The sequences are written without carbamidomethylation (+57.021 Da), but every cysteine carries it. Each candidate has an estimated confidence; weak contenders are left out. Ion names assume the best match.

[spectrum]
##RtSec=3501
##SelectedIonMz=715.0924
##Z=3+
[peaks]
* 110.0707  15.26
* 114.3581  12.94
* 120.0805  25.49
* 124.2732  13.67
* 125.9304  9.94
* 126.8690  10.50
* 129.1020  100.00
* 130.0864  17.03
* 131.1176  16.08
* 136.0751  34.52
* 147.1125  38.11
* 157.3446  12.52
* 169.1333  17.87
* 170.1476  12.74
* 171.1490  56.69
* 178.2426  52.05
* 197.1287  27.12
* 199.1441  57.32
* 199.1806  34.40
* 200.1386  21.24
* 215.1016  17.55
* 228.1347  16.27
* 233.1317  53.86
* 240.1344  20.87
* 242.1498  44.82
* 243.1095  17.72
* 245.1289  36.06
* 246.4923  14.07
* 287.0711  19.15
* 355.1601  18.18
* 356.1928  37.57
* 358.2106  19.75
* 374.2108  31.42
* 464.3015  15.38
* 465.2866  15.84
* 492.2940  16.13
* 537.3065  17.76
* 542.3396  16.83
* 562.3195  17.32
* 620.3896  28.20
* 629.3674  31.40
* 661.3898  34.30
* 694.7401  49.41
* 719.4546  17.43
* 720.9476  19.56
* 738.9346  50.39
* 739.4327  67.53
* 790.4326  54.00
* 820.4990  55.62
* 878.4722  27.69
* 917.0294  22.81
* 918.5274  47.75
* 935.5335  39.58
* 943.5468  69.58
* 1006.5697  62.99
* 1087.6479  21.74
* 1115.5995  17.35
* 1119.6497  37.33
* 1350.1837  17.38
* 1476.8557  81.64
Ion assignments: 129.1020 (y1-H2O) | 1476.8557 (y13) | 739.4327 (y13(2+)+i) | 1006.5697 (y9) | 199.1441 (b2) | 171.1490 (a2) | 820.4990 (y7) | 738.9346 (y13(2+)) | 935.5335 (y8) | 147.1125 (y1) | 356.1928 (LQN internal) | 1119.6497 (y10) | 620.3896 (y5) | 120.0805 (imm. F) | 200.1386 (y3-NH3(2+)) | 358.2106 (LPF internal) | 537.3065 (b5-NH3) | 719.4546 (y6) | 130.0864 (y1-NH3)
Possible peptides:
  VVLQNLPFLLADTVGFIRK (very strong, 99%)
Chemical formula: C102H167N25O25
Precursor error: -0.5 ppm
Bond coverage: 9 of 18
From protein: GTPase HflX (hflX, A0A2M8MAG7)
Protein's organism: Prevotella intermedia
Order not fixed by the main ion series: L3-L6, P7-L9, G15-R18
Likely also present: M[Oxidation]ILEKIEELLKEVSAVSAK [z=3] - 374.2108 (b3) | 562.3195 (y6) | 661.3898 (y7) | 790.4326 (y8) | 918.5274 (y9) | 1115.5995 (b9)

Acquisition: Sample species: Prevotella intermedia ATCC 25611 = DSM 20706. Conditions of this sample: strain: ATCC 25611; medium: brain-heart infusion and tryptic soy broth with hemin, vitamin K and cysteine; time: 24 h growth. Digestion: trypsin. For these measurements the instrument was Orbitrap Fusion Lumos.